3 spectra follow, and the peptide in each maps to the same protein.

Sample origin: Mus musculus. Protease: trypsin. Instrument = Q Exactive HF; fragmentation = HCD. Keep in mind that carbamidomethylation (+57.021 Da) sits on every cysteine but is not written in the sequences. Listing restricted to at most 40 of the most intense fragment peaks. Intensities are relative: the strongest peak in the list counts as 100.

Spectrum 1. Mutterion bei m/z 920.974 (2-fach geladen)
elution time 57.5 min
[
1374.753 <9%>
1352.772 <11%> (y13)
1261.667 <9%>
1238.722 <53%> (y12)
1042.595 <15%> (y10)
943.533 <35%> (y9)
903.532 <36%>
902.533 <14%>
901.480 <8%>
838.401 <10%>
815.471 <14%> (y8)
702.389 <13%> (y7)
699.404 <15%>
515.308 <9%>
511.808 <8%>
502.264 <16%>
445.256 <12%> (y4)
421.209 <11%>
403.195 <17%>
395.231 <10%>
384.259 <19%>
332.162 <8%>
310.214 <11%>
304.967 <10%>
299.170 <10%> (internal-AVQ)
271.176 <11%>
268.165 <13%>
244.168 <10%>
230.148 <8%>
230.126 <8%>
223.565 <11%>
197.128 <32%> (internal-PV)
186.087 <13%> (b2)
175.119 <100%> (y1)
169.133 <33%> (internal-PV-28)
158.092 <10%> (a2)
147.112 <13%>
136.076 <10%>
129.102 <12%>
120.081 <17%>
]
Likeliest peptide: NATSDNPVVQLSAVQAAR, confident

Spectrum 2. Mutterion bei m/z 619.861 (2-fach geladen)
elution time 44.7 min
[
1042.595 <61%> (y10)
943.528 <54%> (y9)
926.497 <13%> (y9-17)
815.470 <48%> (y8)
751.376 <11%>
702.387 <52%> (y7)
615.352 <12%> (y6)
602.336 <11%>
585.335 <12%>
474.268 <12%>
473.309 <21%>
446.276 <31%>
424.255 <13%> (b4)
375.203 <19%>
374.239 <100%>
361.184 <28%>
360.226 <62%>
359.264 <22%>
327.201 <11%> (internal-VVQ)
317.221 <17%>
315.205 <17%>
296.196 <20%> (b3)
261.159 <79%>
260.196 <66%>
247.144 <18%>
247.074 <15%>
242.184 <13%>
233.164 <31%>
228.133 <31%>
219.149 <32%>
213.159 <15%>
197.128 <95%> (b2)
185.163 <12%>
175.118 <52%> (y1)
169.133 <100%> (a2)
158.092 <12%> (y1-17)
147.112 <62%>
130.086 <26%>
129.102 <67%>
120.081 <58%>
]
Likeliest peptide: PVVQLSAVQAAR, confident

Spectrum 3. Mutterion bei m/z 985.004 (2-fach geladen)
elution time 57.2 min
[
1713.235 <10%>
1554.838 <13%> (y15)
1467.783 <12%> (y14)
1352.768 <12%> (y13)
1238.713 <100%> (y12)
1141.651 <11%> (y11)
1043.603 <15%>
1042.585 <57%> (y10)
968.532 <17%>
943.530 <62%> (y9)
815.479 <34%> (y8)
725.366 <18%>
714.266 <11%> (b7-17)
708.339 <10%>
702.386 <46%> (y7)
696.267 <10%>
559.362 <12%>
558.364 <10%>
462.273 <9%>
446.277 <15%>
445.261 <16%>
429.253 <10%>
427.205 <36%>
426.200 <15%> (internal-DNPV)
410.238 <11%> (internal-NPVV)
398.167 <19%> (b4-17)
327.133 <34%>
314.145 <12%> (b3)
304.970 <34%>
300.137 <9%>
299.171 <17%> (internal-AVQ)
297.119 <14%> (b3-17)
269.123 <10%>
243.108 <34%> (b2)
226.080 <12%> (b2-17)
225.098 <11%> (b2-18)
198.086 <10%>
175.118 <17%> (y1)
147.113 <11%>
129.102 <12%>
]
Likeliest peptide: QNATSDNPVVQLSAVQAAR, confident

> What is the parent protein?
Importin subunit alpha-4 (Kpna3, O35344).

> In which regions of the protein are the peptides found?
QNATSDNPVVQLSAVQAAR (78-96), NATSDNPVVQLSAVQAAR (79-96), PVVQLSAVQAAR (85-96).

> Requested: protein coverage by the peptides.
They cover 4% of the protein, 19 of its 521 residues.